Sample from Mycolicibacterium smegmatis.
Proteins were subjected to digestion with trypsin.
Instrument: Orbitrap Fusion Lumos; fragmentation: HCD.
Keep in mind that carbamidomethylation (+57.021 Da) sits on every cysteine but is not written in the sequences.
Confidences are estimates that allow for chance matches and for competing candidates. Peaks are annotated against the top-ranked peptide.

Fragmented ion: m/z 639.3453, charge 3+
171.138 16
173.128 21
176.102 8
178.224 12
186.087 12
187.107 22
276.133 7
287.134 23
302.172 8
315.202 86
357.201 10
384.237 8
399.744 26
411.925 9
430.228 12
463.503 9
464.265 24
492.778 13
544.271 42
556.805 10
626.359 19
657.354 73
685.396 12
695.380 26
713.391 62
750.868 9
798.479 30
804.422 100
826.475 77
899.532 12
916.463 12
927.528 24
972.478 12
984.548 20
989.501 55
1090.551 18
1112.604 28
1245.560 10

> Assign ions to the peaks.
315.202 y3 | 430.228 y4 | 544.271 y5 | 657.354 y6 | 804.422 y7 | 989.501 y9 | 1090.551 y10 | 384.237 b3 | 626.359 b5 | 713.391 b6 | 357.201 b6^2 | 826.475 b7 | 927.528 b8 | 464.265 b8^2 | 984.548 b9 | 492.778 b9^2 | 1112.604 b10 | 556.805 b10^2 | 972.478 y9-NH3 | 695.380 b6-H2O | 685.396 a6 | 798.479 a7 | 899.532 a8 | 186.087 int GQ | 276.133 int QF | 287.134 int TGQ | 302.172 int SIT

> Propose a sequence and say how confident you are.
{"INRIESITGQFLNDPAK": 0.99}

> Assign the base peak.
m/z 804.422 is assigned as y7, that is, the last 7 residues (FLNDPAK), charge 1+.

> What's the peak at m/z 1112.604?
At m/z 1112.604: b10, corresponding to the first 10 residues (INRIESITGQ), charge 1+.

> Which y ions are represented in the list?
y3, y4, y5, y6, y7, y9 and y10.

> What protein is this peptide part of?
Transcriptional regulator, CdaR, putative (MSMEG_4006, A0QZF4), residues 456 to 472 (not unique: other genes encoding it, 1).